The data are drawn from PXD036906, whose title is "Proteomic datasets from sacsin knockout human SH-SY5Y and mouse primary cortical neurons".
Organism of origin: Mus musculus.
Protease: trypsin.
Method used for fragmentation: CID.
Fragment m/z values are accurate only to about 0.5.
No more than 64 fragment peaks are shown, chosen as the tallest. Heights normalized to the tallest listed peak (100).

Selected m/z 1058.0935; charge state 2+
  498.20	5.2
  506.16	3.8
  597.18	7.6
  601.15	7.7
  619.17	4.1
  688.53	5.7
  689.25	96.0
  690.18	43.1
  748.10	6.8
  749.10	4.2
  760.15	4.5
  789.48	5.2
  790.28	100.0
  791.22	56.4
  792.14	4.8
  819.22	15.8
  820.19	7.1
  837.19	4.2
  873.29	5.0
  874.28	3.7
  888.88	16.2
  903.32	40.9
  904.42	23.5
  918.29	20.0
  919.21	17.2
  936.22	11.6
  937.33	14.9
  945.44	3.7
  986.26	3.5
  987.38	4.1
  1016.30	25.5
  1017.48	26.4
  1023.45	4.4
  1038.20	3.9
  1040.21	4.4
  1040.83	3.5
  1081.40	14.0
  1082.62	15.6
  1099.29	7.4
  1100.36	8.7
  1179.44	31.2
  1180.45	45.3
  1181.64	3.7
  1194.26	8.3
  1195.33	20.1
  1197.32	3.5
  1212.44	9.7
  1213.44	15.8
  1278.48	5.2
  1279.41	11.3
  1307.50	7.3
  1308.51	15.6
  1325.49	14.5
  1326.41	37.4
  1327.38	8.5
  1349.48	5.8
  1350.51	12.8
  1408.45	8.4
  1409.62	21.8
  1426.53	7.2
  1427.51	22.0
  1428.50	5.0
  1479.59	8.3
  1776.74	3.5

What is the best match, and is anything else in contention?
EPLPSLEAVYLITPSEK[+229.1629]
Match probability: 99%

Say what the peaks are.
790.28 y5 | 689.25 y4 | 791.22 y5 13C | 690.18 y4 13C | 903.32 y6 | 1179.44 y8 | 1016.30 y7 | 904.42 y6 13C | 918.29 b9-H2O | 888.88 y14(2+) | 819.22 b8-H2O | 1325.49 b12 | 1081.40 b10-H2O | 936.22 b9 | 1212.44 b11 | 1099.29 b10 | 1307.50 b12-H2O | 1426.53 b13 | 820.19 b8-H2O 13C | 748.10 b7-H2O | 1349.48 y10 | 1278.48 y9 | 837.19 b8 | 749.10 b7-H2O 13C | 619.17 b6-H2O | 506.16 b5-H2O

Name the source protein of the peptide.
Syntaxin-binding protein 1 (Stxbp1, O08599), residues 66 to 82.